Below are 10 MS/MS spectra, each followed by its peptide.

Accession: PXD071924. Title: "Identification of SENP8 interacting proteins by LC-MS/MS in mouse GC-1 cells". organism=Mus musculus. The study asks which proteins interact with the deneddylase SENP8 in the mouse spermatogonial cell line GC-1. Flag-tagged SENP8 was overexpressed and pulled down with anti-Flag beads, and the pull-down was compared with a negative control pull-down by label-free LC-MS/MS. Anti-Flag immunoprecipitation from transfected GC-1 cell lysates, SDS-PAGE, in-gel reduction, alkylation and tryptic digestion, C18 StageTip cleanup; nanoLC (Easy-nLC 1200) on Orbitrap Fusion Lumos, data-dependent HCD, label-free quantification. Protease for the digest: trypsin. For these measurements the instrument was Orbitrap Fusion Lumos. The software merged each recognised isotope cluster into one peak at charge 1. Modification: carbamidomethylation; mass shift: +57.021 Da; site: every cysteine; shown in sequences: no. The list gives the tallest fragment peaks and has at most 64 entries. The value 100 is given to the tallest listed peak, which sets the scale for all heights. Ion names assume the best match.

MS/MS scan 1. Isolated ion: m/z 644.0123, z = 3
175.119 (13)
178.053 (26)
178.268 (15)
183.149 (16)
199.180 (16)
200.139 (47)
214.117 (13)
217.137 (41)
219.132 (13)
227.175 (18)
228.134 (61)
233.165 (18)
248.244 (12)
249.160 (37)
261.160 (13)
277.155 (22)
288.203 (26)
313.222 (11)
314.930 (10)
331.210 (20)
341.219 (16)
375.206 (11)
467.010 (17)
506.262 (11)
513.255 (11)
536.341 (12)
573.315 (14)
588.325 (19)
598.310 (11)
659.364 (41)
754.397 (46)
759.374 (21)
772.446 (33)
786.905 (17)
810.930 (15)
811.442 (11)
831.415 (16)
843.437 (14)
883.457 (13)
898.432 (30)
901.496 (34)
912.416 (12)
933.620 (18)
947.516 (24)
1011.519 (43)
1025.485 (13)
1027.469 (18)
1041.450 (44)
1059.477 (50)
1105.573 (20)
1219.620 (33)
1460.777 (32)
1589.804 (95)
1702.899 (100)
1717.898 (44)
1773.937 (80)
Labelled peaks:
mz,ion
200.14,a2
228.13,b2
313.22,a3
341.22,b3
375.21,y3
506.26,b9-H2O++
588.33,y5
598.31,b5
659.36,y6
772.45,y7
786.91,y14-NH3++
843.44,y15-NH3++
883.46,b16-H2O++
901.50,y8
1011.52,b9-H2O
1105.57,y10
1219.62,y11
1460.78,y13
1589.80,y14
1702.90,y15
1773.94,y16
Best match: K(fo)ALEQLNGFELAGRPMK (fairly confident, 85%); alternatively other (doubtful, 15%)
Calculated monoisotopic mass: 1929.0142 Da; Taxon: Mus musculus; Observed mass: 1929.015 Da

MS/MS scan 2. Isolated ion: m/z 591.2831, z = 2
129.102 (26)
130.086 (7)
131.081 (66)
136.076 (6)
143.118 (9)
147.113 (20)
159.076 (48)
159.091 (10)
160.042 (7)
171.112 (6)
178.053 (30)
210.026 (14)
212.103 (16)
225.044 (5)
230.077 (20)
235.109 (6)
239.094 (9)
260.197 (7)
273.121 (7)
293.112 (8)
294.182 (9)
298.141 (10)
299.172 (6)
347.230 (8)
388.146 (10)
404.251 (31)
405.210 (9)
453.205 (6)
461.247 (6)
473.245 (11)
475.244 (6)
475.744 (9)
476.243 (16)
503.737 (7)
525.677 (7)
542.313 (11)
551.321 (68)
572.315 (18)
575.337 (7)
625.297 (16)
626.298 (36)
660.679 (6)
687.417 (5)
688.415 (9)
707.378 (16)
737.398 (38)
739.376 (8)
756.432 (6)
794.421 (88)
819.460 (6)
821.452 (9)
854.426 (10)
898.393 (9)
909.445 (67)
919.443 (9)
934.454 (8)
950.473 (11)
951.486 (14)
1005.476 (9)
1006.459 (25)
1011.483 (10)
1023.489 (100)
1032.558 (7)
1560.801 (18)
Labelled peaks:
mz,ion
129.10,y1-H2O
130.09,y1-NH3
131.08,a2
147.11,y1
159.08,b2
159.09,imm(W)
230.08,internal ND
260.20,y2
273.12,b3
347.23,y3
388.15,b4
404.25,y4
405.21,internal FGSL
503.74,y9-NH3++
551.32,y5
737.40,y6
794.42,y7
909.45,y8
1005.48,y9-H2O
1006.46,y9-NH3
1023.49,y9
Best match: SANDGWFGSLK (confident, 99%)
Calculated monoisotopic mass: 1180.5513 Da; Taxon: Mus musculus; Observed mass: 1180.552 Da

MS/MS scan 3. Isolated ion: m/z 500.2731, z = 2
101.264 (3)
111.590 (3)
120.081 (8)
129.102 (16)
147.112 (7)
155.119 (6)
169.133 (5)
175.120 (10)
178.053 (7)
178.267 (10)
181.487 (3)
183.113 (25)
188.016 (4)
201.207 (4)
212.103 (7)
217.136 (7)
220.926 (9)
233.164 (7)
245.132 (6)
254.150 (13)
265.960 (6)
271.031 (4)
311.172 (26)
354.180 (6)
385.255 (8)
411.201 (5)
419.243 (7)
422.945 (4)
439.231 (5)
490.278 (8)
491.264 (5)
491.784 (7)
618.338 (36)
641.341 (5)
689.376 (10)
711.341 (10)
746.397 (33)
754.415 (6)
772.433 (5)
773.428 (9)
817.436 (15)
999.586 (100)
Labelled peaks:
mz,ion
120.08,imm(F)
155.12,a2
175.12,y1
183.11,b2
254.15,b3
311.17,b4
419.24,y3
439.23,b6
490.28,y4
491.26,p-H2O++
618.34,y6
689.38,y7
746.40,y8
817.44,y9
Best match: (+26)-VGAGAGAAPFR (fairly confident, 90%)
Calculated monoisotopic mass: 998.5298 Da; Taxon: Mus musculus; Observed mass: 998.532 Da

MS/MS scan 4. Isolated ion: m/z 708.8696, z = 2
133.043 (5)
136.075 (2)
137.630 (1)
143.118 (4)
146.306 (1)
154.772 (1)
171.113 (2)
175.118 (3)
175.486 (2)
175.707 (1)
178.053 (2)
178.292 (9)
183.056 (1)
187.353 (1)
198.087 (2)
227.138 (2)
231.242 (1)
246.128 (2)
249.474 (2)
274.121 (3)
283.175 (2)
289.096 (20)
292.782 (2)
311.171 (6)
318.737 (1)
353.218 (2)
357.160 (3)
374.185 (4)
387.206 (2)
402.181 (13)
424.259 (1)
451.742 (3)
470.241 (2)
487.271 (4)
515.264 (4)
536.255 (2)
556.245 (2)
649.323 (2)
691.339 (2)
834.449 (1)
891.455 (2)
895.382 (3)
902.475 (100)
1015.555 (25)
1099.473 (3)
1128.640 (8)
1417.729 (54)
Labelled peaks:
mz,ion
133.04,imm(C(cam))
175.12,y1
246.13,internal CL-CO
274.12,internal CL
289.10,b3
374.19,a4
387.21,internal CLL
402.18,b4
451.74,y7++
487.27,a5
515.26,b5
536.26,y4
649.32,y5
902.48,y7
1015.56,y8
1128.64,y9
Best match: GACLLPK(fo)IETMR (fairly confident, 90%)
Calculated monoisotopic mass: 1415.7265 Da; Taxon: Bos taurus; Observed mass: 1415.725 Da

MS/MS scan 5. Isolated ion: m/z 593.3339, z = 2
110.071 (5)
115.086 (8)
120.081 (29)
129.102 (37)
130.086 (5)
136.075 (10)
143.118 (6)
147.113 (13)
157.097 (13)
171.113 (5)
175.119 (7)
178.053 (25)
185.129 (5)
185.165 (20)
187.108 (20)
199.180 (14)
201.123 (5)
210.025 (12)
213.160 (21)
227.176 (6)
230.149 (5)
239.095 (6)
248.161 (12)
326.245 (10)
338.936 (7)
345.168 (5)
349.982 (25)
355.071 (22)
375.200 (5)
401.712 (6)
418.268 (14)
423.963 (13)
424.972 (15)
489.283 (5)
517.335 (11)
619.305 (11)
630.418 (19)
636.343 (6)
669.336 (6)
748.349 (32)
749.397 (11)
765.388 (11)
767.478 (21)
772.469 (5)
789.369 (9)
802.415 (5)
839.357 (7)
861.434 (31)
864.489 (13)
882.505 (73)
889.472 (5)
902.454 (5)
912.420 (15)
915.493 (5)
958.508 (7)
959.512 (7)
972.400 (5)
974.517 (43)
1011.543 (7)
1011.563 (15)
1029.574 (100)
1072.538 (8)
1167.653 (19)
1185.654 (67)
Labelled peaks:
mz,ion
110.07,imm(H)
120.08,imm(F)
129.10,a2
130.09,y1-NH3
147.11,y1
157.10,b2
230.15,y2-H2O
248.16,y2
418.27,y4
517.34,y5
630.42,y6
669.34,b6
767.48,y7
864.49,y8-H2O
882.51,y8
1011.56,y9-H2O
1029.57,y9
Best match: GVFDHLVGLTK (confident, 99%)
Calculated monoisotopic mass: 1184.6554 Da; Taxon: Mus musculus; Observed mass: 1184.653 Da

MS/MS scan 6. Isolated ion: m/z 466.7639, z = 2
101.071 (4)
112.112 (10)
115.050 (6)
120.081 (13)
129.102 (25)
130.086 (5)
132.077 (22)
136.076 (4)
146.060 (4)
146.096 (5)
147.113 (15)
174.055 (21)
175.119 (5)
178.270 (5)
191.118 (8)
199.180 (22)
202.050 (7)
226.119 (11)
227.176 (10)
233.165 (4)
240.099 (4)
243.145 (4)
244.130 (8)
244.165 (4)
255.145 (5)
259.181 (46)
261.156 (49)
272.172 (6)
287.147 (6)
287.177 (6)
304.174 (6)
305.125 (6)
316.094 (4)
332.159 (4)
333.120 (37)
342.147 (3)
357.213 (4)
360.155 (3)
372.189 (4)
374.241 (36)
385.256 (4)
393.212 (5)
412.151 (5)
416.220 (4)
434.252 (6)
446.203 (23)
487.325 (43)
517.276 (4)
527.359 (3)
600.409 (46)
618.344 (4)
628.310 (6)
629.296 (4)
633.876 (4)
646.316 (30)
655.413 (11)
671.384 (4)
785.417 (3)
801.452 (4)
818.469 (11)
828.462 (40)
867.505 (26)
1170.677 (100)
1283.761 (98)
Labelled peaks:
mz,ion
129.10,y1-H2O
130.09,y1-NH3
147.11,y1
243.15,y2-H2O
244.13,y2-NH3
244.17,y4++
261.16,y2
305.13,a2
316.09,b2-NH3
333.12,b2
357.21,y3-NH3
374.24,y3
446.20,b3
487.33,y4
600.41,y5
801.45,y6-NH3
Best match: NW(diox)LLLNK (fairly confident, 90%)
Calculated monoisotopic mass: 931.5127 Da; Taxon: Mus musculus; Observed mass: 931.513 Da

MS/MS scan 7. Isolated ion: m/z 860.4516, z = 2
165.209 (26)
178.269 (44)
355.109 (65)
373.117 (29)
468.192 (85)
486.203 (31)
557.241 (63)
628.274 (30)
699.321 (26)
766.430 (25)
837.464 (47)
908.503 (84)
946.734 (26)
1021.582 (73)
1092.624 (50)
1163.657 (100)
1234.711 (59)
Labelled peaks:
mz,ion
355.11,b3-H2O
373.12,b3
468.19,b4-H2O
486.20,b4
557.24,b5
628.27,b6
699.32,b7
766.43,y7
837.46,y8
908.50,y9
1021.58,y10
1092.62,y11
1163.66,y12
1234.71,y13
Best match: (fo)-CPSIAAAIAAVNALHGR (fairly confident, 90%)
Calculated monoisotopic mass: 1718.8886 Da; Taxon: Mus musculus; Observed mass: 1718.889 Da

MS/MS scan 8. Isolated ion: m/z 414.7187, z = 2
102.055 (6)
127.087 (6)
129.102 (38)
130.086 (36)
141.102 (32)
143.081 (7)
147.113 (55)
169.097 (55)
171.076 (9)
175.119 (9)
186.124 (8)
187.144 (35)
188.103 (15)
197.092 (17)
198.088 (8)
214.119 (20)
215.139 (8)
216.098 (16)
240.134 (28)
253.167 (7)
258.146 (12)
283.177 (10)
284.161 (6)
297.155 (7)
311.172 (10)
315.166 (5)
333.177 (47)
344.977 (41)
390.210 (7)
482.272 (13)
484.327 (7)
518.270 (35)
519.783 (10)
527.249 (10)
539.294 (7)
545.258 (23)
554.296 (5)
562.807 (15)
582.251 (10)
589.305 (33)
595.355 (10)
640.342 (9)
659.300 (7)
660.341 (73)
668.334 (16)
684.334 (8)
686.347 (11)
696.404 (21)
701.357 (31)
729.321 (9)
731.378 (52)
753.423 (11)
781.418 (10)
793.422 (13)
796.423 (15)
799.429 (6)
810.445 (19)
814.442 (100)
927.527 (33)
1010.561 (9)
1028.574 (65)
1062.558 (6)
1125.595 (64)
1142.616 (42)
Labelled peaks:
mz,ion
141.10,a2
169.10,b2
175.12,y1
198.09,internal GAS-H2O
214.12,internal AAA
216.10,internal GAS
240.13,b3
283.18,a4
311.17,b4
390.21,y4
518.27,y6
589.31,y7
660.34,y8
731.38,y9
Best match: PAAAGAGASR (confident, 99%)
Calculated monoisotopic mass: 827.4250 Da; Taxon: Mus musculus; Observed mass: 827.423 Da

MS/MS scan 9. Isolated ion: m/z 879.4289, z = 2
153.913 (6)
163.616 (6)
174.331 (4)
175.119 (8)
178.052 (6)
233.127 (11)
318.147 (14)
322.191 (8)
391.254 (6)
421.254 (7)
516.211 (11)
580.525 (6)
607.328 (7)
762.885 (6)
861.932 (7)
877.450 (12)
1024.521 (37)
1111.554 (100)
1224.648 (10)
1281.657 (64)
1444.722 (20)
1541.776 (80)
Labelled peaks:
mz,ion
175.12,y1
318.15,internal PYG
322.19,y2
421.25,y3
516.21,b5-H2O
607.33,y5
762.89,y13-NH3++
877.45,y7
1024.52,y8
1111.55,y9
1224.65,y10
1281.66,y11
1444.72,y12
1541.78,y13
Best match: ESPYGLSFNK(fo)GEVFR (fairly confident, 90%)
Calculated monoisotopic mass: 1756.8420 Da; Taxon: Mus musculus; Observed mass: 1756.843 Da

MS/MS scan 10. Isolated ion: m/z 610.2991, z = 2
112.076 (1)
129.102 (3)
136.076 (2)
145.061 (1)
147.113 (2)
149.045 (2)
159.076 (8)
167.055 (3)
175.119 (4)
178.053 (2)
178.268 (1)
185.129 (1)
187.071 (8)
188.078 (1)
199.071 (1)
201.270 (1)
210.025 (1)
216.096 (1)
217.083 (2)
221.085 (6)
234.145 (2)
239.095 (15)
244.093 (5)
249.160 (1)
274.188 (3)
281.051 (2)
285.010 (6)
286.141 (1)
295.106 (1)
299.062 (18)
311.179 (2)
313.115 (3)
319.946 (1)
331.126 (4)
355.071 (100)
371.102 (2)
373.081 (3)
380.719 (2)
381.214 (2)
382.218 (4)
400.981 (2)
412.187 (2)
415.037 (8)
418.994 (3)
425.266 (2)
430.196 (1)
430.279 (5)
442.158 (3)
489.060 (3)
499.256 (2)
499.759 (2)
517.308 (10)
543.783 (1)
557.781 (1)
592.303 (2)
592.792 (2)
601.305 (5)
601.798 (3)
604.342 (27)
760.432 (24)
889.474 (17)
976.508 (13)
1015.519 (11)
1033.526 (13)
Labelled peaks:
mz,ion
145.06,internal GS
159.08,a2
175.12,y1
187.07,b2
199.07,internal SE-H2O
216.10,a3
217.08,internal SE
244.09,b3
274.19,y2
286.14,internal EK(fo)
313.12,b4-H2O
331.13,b4
380.72,y7++
430.20,internal GSEK(fo)
430.28,y4
442.16,b5-H2O
517.31,y5
543.78,y11-H2O++
604.34,y6
760.43,y7
889.47,y8
976.51,y9
1015.52,y10-H2O
1033.53,y10
Best match: DAGSEK(fo)SSGVVR (fairly confident, 90%)
Calculated monoisotopic mass: 1218.5840 Da; Taxon: Mus musculus; Observed mass: 1218.584 Da